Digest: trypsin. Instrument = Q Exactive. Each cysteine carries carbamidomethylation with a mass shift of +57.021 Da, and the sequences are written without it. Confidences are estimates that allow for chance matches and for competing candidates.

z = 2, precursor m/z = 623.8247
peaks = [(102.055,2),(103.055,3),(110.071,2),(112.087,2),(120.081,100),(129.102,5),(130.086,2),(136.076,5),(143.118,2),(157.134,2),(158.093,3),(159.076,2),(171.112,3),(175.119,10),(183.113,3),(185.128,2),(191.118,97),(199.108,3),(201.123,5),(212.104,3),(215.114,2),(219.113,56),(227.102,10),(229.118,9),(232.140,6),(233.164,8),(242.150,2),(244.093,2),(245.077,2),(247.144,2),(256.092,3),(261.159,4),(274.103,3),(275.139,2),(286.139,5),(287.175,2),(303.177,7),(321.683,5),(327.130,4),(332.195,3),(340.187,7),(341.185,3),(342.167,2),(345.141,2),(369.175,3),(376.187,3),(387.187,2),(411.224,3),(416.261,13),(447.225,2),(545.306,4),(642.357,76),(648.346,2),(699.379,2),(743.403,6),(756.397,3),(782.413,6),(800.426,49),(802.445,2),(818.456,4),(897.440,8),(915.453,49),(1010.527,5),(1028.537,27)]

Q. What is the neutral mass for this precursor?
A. The calculation (m/z − 1.00728) × 2 returns 1245.635 Da.

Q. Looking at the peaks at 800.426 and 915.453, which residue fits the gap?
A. The residue matching the gap of 115.027 is aspartate (D), residue mass 115.027.

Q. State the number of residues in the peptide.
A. Number of residues: 12.

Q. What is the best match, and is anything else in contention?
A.
#1 AFLDGTPELAGR, probability 0.99

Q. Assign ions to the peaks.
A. {"y1": 175.119, "y2": 232.140, "y3": 303.177, "y4": 416.261, "y5": 545.306, "y6": 642.357, "y6^2": 321.683, "y7": 743.403, "y8": 800.426, "y9": 915.453, "y10": 1028.537, "b2": 219.113, "b3": 332.195, "b4": 447.225, "y1-17": 158.093, "y2-17": 215.114, "y8-18": 782.413, "y9-18": 897.440, "y10-18": 1010.527, "a2": 191.118, "int LA-28": 157.134, "int GT": 159.076, "int TP-28": 171.112, "int LA": 185.128, "int TP": 199.108, "int LD-28": 201.123, "int PE": 227.102, "int LD": 229.118, "int FL-28": 233.164, "int LAG": 242.150, "int DGT-18": 256.092, "int FL": 261.159, "int DGT": 274.103, "int LDG": 286.139, "int PEL": 340.187, "int FLD": 376.187, "int LDGT": 387.187, "int PELA": 411.224, "immonium E": 102.055, "immonium R-17": 112.087, "immonium F": 120.081}

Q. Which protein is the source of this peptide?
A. Universal stress family protein (L490_4361, A0ABR4RLR1), residues 208 to 219.

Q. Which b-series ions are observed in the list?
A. b2, b3 and b4.

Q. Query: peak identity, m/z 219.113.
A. m/z: 219.113 | Ion: b2 | Description: the first 2 residues (AF), charge 1+